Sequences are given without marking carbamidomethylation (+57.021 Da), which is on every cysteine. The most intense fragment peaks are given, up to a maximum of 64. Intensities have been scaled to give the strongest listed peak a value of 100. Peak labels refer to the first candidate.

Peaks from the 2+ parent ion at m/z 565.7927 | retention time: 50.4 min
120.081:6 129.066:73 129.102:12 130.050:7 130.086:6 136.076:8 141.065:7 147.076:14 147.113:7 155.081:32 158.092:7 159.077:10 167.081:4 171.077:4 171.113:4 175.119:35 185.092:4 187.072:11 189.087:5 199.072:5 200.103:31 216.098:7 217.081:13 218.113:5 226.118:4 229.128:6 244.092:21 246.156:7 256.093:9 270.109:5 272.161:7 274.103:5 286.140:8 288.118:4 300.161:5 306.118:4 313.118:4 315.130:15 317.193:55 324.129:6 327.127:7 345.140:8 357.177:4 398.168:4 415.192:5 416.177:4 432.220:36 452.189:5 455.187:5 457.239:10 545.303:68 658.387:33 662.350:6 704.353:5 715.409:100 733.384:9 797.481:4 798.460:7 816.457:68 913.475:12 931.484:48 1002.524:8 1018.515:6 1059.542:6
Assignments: 129.066 -> b2 | 141.065 -> internal-TG-H2O | 158.092 -> y1-NH3 | 159.077 -> internal-TG | 171.113 -> internal-GL | 175.119 -> y1 | 187.072 -> internal-AD | 189.087 -> internal-DT-CO | 199.072 -> internal-DT-H2O | 200.103 -> b3 | 217.081 -> internal-DT | 229.128 -> y2-NH3 | 244.092 -> internal-GAD | 246.156 -> y2 | 256.093 -> internal-DTG-H2O | 270.109 -> internal-ADT-H2O | 272.161 -> internal-TGL | 274.103 -> internal-DTG | 288.118 -> internal-ADT | 315.130 -> b4 | 317.193 -> y3 | 345.140 -> internal-GADT | 398.168 -> b5-H2O | 415.192 -> y4-NH3 | 416.177 -> b5 | 432.220 -> y4 | 455.187 -> b6-H2O | 457.239 -> y9-H2O++ | 545.303 -> y5 | 658.387 -> y6 | 715.409 -> y7 | 816.457 -> y8 | 913.475 -> y9-H2O | 931.484 -> y9 | 1002.524 -> y10 | 1059.542 -> y11
Match: AGADTGLLDAAR
How sure: 0.99
Alternatives: none close
Modifications: none
Calculated mass: 1129.5728 Da
Error: -1.7 ppm
Precursor neutral mass: 1129.571 Da
Specificity: one end was not made by the enzyme
Order not shown by the fragments: none

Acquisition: This sample is of Cupriavidus metallidurans CH34 origin. Recorded for this sample: medium: Tris-buffered mineral salt medium with sodium gluconate. Digestion was done with trypsin. MS2 spectra: HCD, acquired on Orbitrap Exploris 480.